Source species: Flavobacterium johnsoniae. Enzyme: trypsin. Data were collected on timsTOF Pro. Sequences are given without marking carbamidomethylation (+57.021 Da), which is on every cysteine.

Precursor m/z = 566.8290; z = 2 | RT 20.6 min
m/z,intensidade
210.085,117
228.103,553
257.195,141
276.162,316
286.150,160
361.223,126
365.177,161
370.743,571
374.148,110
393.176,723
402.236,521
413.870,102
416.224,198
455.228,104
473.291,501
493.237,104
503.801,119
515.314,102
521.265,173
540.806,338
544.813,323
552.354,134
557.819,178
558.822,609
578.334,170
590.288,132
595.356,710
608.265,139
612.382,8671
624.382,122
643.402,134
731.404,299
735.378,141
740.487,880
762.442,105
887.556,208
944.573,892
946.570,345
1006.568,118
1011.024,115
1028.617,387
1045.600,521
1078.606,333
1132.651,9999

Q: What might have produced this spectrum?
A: STGFKPIVQR, 99%

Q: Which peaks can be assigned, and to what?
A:
mz,ion
1132.651,p
612.382,y5
944.573,y8
740.487,y6
393.176,b4
595.356,y5-NH3
370.743,y6++
1045.600,y9
731.404,b7
887.556,y7
557.819,p-H2O++
521.265,b5
286.150,y2-NH3

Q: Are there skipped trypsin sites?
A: The peptide contains none.

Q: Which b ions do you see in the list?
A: b4, b5 and b7.

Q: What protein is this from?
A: TonB-dependent receptor, plug (Fjoh_0928, A5FLE9), residues 70 to 79.

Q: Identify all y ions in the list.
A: y5, y6, y7, y8 and y9.